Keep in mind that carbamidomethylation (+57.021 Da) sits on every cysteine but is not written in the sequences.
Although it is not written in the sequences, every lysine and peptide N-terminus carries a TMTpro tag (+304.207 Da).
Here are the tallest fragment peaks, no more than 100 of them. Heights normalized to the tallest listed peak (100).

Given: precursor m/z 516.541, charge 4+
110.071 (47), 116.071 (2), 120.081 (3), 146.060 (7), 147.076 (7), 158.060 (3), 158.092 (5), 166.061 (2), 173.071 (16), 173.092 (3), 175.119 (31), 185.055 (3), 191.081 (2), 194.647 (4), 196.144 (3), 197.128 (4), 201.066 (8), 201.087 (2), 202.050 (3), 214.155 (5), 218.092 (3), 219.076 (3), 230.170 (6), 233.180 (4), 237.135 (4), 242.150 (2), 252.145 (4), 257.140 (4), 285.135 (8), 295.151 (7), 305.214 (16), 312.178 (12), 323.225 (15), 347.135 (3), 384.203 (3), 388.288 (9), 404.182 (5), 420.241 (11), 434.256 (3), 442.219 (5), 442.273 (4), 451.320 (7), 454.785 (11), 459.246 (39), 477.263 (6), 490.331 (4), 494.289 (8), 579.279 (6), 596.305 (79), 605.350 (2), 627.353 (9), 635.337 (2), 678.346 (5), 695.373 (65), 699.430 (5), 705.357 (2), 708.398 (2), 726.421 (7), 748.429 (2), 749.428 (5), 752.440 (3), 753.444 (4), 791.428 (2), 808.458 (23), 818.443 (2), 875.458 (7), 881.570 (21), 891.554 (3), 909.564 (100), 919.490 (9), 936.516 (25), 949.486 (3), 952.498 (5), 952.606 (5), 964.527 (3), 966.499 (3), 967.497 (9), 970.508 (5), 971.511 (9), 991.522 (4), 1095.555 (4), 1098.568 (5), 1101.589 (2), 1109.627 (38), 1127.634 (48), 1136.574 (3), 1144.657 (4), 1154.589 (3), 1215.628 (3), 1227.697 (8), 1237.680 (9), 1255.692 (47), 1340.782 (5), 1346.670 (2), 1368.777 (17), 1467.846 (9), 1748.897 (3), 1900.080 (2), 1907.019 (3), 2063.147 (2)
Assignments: y1 at 175.119 | y2 at 312.178 | y3 at 459.246 | y4 at 596.305 | y5 at 695.373 | y6 at 808.458 | y7 at 936.516 | y8 at 1154.589 | b1 at 420.241 | b2 at 477.263 | b3 at 909.564 | b4 at 1127.634 | b5 at 1255.692 | b6 at 1368.777 | b7 at 1467.846 | y1-NH3 at 158.092 | y2-NH3 at 295.151 | y3-NH3 at 442.219 | y4-NH3 at 579.279 | y5-NH3 at 678.346 | y6-NH3 at 791.428 | y7-NH3 at 919.490 | b3-H2O at 891.554 | b4-H2O at 1109.627 | b5-H2O at 1237.680 | a3 at 881.570 | a5 at 1227.697 | a6 at 1340.782 | precursor at 2063.147 | internal QI-CO at 214.155 | internal VH at 237.135 | internal QI at 242.150 | internal HF-CO at 257.140 | internal HF at 285.135 | internal W[Dioxidation]Q at 347.135 | internal VHF at 384.203 | internal GK at 490.331 | internal GKW[Dioxidation] at 708.398 | immonium H at 110.071 | immonium F at 120.081 | tag ion at 305.214
ID: DGKW[Dioxidation]QIVHFHR [probable, 90%]
Elemental formula: C82[13C]14H145N23[15N]4O23
Explained intensity: 73%
Bonds covered: 10 of 10
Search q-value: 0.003
Neutral mass: 2062.135 Da
Stretches of unproven order: none

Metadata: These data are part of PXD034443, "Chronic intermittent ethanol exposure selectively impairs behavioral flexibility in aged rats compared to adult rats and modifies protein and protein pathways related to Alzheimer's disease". Species of origin: Rattus norvegicus. Conditions of this sample: material: hippocampus; time: aged (70 weeks old at start); tmt mix: ethanol gavage and water gavage rats; fraction: 11. Protease used: trypsin. Spectra from Q Exactive HF.